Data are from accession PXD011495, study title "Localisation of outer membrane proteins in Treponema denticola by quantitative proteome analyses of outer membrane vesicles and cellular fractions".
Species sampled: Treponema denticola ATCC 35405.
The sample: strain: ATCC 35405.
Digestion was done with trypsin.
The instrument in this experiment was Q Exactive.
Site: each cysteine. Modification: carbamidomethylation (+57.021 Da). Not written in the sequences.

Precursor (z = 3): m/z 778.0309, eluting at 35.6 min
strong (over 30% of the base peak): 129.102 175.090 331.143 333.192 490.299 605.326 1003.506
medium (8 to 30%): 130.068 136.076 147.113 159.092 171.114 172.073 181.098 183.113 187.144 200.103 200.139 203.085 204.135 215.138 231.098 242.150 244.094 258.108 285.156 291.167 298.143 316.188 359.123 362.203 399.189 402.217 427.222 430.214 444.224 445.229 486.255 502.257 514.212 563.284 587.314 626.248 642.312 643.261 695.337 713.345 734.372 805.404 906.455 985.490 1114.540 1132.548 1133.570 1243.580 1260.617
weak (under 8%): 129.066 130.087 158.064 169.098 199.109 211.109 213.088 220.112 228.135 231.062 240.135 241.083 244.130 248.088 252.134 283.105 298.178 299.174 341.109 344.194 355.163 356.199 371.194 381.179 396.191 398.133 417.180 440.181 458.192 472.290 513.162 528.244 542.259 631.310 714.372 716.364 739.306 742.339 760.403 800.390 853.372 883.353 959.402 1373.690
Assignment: MAQVDDQGNLQEPTAEDKASGK (prob. 99%)
Modifications: none
Monoisotopic mass: 2331.0649 Da
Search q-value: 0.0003
Protein match: Flagellar filament outer layer protein (flaA, Q73M00)
Location: 145-166
Taxon: Treponema denticola
Interpreted peaks:
y_1	147.113
y_2	204.135
y_3	291.167
y_4	362.203
y_5	490.299
y_6	605.326
y_7	734.372
y_8	805.404
y_9	906.455
y_10	1003.506
y_10++	502.257
y_11	1132.548
y_12	1260.617
y_13	1373.690
b_2	203.085
b_3	331.143
b_4	430.214
y_1-H2O	129.102
y_1-NH3	130.087
y_4-H2O	344.194
y_5-H2O	472.290
y_6-H2O	587.314
y_7-H2O	716.364
y_10-H2O	985.490
y_11-H2O	1114.540
y_12-NH3	1243.580
a_2	175.090
a_4	402.217
internal-PT-CO	171.114
internal-GN	172.073
internal-PT-H2O	181.098
internal-PT	199.109
internal-AQ	200.103
internal-KA	200.139
internal-QV	228.135
internal-DD	231.062
internal-LQ	242.150
internal-DQ	244.094
internal-DK	244.130
internal-QE	258.108
internal-GNL	285.156
internal-AQV	299.174
internal-QEP	355.163
internal-DDQ	359.123
internal-LQE	371.194
internal-EPTA	399.189
internal-QVDD	458.192
internal-PTAED	514.212
internal-PTAEDK	642.312